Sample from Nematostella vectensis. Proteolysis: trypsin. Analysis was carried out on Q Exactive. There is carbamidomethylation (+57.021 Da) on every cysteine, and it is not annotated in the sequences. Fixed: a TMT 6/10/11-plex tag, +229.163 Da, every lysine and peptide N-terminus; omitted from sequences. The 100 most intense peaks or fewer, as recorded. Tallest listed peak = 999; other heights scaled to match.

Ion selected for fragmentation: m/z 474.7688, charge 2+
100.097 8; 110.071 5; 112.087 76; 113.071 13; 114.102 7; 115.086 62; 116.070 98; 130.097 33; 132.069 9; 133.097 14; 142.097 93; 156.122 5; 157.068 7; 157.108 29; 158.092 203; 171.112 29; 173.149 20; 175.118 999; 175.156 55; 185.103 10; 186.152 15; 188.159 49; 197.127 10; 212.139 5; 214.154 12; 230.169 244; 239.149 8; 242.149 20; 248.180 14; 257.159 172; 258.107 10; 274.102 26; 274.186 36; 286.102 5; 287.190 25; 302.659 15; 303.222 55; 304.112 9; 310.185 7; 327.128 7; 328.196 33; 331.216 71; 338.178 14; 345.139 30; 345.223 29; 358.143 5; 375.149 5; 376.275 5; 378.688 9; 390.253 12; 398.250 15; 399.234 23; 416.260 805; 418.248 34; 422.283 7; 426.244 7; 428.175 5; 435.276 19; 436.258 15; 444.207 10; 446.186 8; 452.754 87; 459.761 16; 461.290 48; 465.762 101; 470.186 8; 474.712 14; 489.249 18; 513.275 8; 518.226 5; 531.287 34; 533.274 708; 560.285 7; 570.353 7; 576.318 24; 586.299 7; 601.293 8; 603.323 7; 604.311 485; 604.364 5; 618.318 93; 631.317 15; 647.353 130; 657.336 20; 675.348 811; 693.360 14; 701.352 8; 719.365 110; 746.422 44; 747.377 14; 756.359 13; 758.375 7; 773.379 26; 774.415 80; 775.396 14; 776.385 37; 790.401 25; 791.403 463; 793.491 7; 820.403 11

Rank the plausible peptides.
TSDAAVR, probability 99%

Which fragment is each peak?
175.12 is y1+, 675.35 is b5+, 416.26 is y4+, 533.27 is b3+, 604.31 is b4+, 230.17 is whole tag, 158.09 is y1-NH3+, 257.16 is y2-NH3+, 647.35 is a5+, 465.76 is parent-H2O++, 618.32 is y6+, 774.42 is b6+, 112.09 is imm. R-NH3, 331.22 is b1+, 303.22 is a1+, 746.42 is a6+, 274.19 is y2+, 418.25 is b2+, 531.29 is y5+, 328.20 is y3-NH3+, 345.14 is int. SDAA, 157.11 is y1-H2O+, 171.11 is int. AV, 345.22 is y3+, 274.10 is int. SDA, 576.32 is a4+, 399.23 is y4-NH3+, 242.15 is int. AAV, 657.34 is b5-H2O+, 398.25 is y4-H2O+, 390.25 is a2+, 258.11 is int. DAA, 513.28 is y5-H2O+, 601.29 is y6-NH3+, 586.30 is b4-H2O+

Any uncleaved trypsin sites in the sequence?
Missed sites: 0.

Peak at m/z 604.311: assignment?
m/z 604.311, ion b4+, the first 4 residues (TSDA), charge 1+.

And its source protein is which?
Uncharacterized protein (NEMVEDRAFT_v1g203803, A7RXZ1), residues 66 to 72.